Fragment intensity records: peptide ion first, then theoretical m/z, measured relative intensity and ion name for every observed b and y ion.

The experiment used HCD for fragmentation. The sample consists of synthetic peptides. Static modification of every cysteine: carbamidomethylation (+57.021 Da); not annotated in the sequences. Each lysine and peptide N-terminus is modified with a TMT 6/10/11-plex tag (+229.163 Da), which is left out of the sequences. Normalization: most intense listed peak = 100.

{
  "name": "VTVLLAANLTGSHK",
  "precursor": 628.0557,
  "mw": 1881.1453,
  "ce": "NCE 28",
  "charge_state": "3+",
  "mz": [257.1710,300.6870,329.1977,329.2386,376.2757,379.7216,430.2863,436.2636,493.2850,513.3347,528.8036,600.3667,642.4388,657.3881,753.9457,755.5228,758.4358,777.4643,826.5599,871.5199,897.5970,985.5628,1011.6400,1124.7241],
  "rel": [32,14,31,15,46,43,9,16,22,49,15,28,56,100,9,51,98,8,33,12,24,15,30,6],
  "annotation": ["y2++","y3++","y4++","b1","y1","y5++","b2","y6++","y7++","y2","y8++","y3","b4","y4","b13++","b5","y5","y13++","b6","y6","b7","y7","b8","b9"]
}

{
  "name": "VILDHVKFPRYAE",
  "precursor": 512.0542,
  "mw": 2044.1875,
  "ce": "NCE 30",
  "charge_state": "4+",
  "mz": [148.0604,404.2499,421.9445,442.3227,453.7841,459.2610,470.9673,555.4067,570.3242,619.8584,633.3854,635.3148,670.4337,688.3878,745.9013,782.3832],
  "rel": [8,77,46,23,15,54,15,8,100,85,15,23,69,23,15,15],
  "annotation": ["y1","b5++","b7+++","b2","b6++","y9+++","b8+++","b3","y7++","y8++","b12+++","y5","b4","y9++","y10++","y6"]
}

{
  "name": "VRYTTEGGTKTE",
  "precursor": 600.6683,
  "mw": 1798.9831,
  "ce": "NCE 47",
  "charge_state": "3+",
  "mz": [148.0604,243.1735,249.1081,329.2386,425.7528,485.3397,490.2741,518.7849,547.2956,597.8195,606.3660,707.4137,749.4507,764.4351,821.4566,950.4992,979.5410,1036.5625,1051.5469,1093.5840,1152.5946,1194.6316],
  "rel": [42,56,37,74,14,37,21,14,21,12,70,30,12,33,100,35,30,26,23,23,14,51],
  "annotation": ["y1","b2++","y2","b1","b5++","b2","b6++","b7++","b8++","b9++","y3","y4","b4","y5","y6","y7","b6","b7","y8","b8","y9","b9"]
}

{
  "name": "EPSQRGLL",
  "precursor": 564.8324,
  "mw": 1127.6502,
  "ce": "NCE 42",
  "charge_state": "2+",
  "mz": [132.1019,245.1860,359.2128,414.2323,442.7430,456.2656,458.3085,499.2850,543.2976,586.3671,671.3562,673.3992,770.4519],
  "rel": [9,4,88,22,6,14,7,6,44,4,17,6,100],
  "annotation": ["y1","y2","b1","b5++","b6++","b2","y4","b7++","b3","y5","b4","y6","y7"]
}

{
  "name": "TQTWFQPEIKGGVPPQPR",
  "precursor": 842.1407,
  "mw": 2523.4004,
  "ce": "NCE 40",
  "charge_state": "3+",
  "mz": [175.1190,272.1717,331.2179,459.2765,497.2831,560.3242,582.8561,594.3358,639.3982,746.4034,750.4257,752.4459,807.4471,859.4875,893.4719,916.5090,966.0432,1021.5305,1033.5729,1097.6022,1164.7051,1247.6259,1277.7891,1503.8845],
  "rel": [68,32,46,37,13,63,12,100,19,59,9,34,50,6,46,28,12,35,9,9,18,13,13,40],
  "annotation": ["y1","y2","b1","b2","y4","b3","y9++","y5","y10++","b4","y7","y12++","y8","b10++","b5","b12++","b13++","b6","y16++","y17++","y9","b8","y10","y12"]
}

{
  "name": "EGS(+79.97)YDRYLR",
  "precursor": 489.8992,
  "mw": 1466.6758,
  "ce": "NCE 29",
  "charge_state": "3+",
  "mz": [175.1190,226.1368,288.2030,304.1874,359.2128,361.7008,416.2343,443.2325,509.2156,647.2894,861.3229],
  "rel": [35,3,10,100,7,11,6,68,4,3,2],
  "annotation": ["y1","y3++","y2","y4++","b1","y5++","b2","y6++","b6++","b8++","b5"]
}

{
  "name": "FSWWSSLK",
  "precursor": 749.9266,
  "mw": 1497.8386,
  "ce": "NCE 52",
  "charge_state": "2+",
  "mz": [376.2757,377.2386,464.2707,489.3598,576.3918,650.3500,663.4238,836.4293,923.4613],
  "rel": [43,100,100,13,12,22,15,6,2],
  "annotation": ["y1","b1","b2","y2","y3","b3","y4","b4","b5"]
}

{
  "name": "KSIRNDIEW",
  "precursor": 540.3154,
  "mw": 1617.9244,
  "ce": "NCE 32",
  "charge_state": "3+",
  "mz": [205.0972,294.2177,334.1397,337.7337,394.2757,586.8612,643.4033,707.9246,1032.5109],
  "rel": [47,11,3,6,6,100,28,94,6],
  "annotation": ["y1","b1++","y2","b2++","b3++","b6++","b7++","b8++","y8"]
}

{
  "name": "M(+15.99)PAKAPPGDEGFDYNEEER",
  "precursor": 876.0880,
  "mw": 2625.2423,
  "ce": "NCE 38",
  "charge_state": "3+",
  "mz": [175.1190,304.1616,377.2056,433.2041,451.7803,487.2989,562.2467,670.3759,676.2897,778.8104,827.3368,839.3530,902.5534,954.3799,1101.4484,1125.5293,1158.4698,1287.5125,1402.5393,1459.5608,1556.6135,1653.6664,1724.7035],
  "rel": [66,46,17,22,5,8,8,2,11,3,7,100,1,12,4,3,25,34,5,13,16,15,5],
  "annotation": ["y1","y2","b1","y3","b4++","b5++","y4","b9++","y5","y13++","y14++","y6","b4","y7","y8","y18++","y9","y10","y11","y12","y13","y14","y15"]
}

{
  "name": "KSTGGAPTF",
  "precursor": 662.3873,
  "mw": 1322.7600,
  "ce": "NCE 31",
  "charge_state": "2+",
  "mz": [166.0863,267.1339,364.1867,416.7683,435.2238,445.2790,480.7976,529.3240,579.8478,587.4281,674.4601,775.5078,832.5293,889.5507,960.5878],
  "rel": [3,14,51,4,3,19,100,21,59,7,2,2,2,12,42],
  "annotation": ["y1","y2","y3","b4++","y4","b5++","b6++","b7++","b8++","b1","b2","b3","b4","b5","b6"]
}

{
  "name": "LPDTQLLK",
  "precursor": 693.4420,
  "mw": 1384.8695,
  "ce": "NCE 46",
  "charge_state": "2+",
  "mz": [343.2543,376.2757,440.3070,489.3598,602.4438,656.3817,730.5024,784.4402,831.5501,897.5243,946.5771,1043.6299],
  "rel": [100,88,3,56,27,12,8,19,13,5,3,10],
  "annotation": ["b1","y1","b2","y2","y3","b4","y4","b5","y5","b6","y6","y7"]
}

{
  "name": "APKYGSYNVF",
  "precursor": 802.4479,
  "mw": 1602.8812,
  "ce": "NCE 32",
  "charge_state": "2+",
  "mz": [265.1547,301.2073,488.3050,531.8210,613.3527,652.3478,670.3741,719.9084,755.5180,1062.6348,1303.6884,1339.7411],
  "rel": [1,17,3,8,15,1,100,38,2,2,14,2],
  "annotation": ["y2","b1","b5++","b6++","b7++","y9++","b8++","b9++","b3","b6","y9","b8"]
}